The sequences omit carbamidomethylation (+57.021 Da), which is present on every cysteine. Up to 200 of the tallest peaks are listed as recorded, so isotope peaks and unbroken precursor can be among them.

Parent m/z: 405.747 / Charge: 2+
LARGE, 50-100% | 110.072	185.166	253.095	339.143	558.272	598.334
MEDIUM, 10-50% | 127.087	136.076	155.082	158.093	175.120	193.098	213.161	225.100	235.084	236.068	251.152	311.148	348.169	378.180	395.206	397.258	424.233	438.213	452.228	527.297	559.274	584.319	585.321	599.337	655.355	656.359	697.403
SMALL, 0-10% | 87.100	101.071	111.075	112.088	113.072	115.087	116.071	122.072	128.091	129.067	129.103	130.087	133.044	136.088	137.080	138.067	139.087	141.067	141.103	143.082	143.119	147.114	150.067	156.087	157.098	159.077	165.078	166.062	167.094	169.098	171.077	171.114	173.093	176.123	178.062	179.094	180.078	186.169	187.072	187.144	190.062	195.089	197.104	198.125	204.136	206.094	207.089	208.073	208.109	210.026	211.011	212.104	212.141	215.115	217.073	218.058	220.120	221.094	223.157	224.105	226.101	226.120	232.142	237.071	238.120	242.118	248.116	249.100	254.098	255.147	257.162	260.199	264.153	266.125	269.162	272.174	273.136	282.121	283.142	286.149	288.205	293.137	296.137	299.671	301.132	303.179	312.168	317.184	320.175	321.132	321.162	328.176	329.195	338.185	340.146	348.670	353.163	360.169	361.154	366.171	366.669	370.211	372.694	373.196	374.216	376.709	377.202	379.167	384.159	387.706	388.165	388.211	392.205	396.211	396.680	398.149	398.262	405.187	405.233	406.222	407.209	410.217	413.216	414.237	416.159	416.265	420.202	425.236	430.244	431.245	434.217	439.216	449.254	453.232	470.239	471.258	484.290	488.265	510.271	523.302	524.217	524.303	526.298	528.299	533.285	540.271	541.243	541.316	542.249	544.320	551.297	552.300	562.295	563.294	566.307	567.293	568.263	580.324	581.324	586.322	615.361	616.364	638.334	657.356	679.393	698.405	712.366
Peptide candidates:
  LVGGSHLK | almost certain
Elemental formula: C36H63N11O10
Calculated monoisotopic mass: 809.4759 Da
Matched intensity: 32%
Species: Homo sapiens
Peptide ends: one end was not made by the enzyme
Order taken from the database: none
Identified fragments: 185.166: a2; 598.334: y6; 110.072: H immonium; 339.143: internal GGSH; 395.206: internal GSHL; 697.403: y7; 599.337: y6 13C; 213.161: b2; 397.258: y3; 551.297: b6; 186.169: a2 13C; 129.103: y1-H2O; 414.237: b5; 260.199: y2; 698.405: y7 13C; 340.146: internal GGSH 13C; 523.302: y5-H2O; 396.211: internal GSHL 13C; 338.185: internal SHL; 580.324: y6-H2O; 147.114: y1; 484.290: y4; 130.087: y1-NH3; 541.316: y5; 282.121: internal GSH; 552.300: b6 13C; 524.303: y5-H2O 13C; 398.262: y3 13C; 111.075: H immonium 13C; 679.393: y7-H2O; 533.285: b6-H2O; 581.324: y6-H2O 13C; 299.671: y6++; 320.175: internal SHL-H2O

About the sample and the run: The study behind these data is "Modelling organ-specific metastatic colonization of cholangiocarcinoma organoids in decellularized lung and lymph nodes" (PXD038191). The biological material was derived from Homo sapiens. Experimental condition: material: decellularized lung tissue. The peptides result from digestion with trypsin. Acquired on Orbitrap Fusion Lumos with HCD.